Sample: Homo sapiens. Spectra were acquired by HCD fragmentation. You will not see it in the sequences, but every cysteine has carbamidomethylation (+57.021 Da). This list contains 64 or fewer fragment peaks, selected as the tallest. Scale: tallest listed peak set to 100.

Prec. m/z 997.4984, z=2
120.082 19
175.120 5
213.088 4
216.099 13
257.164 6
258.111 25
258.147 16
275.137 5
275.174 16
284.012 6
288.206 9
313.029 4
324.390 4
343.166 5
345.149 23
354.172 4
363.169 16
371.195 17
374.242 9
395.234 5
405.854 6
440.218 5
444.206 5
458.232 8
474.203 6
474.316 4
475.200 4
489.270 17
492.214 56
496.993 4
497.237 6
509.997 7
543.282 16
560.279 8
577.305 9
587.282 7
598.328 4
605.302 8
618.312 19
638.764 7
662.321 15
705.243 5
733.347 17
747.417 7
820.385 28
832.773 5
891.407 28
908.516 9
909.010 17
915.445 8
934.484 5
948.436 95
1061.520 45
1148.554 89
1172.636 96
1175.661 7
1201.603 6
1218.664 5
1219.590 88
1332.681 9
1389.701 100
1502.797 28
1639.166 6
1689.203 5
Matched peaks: y14 = 1389.701, y9 = 948.436, y11 = 1148.554, y12 = 1219.590, b4 = 492.214, y10 = 1061.520, y8 = 891.407, y7 = 820.385, y15 = 1502.797, internal QE = 258.111, imm. F = 120.082, y5 = 618.312, y6 = 733.347, internal QEI = 371.195, y4 = 489.270, b3 = 363.169, y2-NH3 = 258.147, y2 = 275.174, b6 = 662.321, internal SQ = 216.099, y3 = 374.242, y13 = 1332.681, a5 = 577.305, b5 = 605.302, y18-NH3^2+ = 915.445, internal SQEI = 458.232, b5-H2O = 587.282, b4-H2O = 474.203, y2-H2O = 257.164, internal DVQ = 343.166
Candidates: {"FSQEIGLASLGASDEDVQK": "confident, 99%"}
Molecular formula: C85H136N22O33
Protein: Tryptophan 5-hydroxylase 2 (TPH2, Q8IWU9)
Protein positions: 335-353
Taxon: Homo sapiens
Observed mass: 1992.982 Da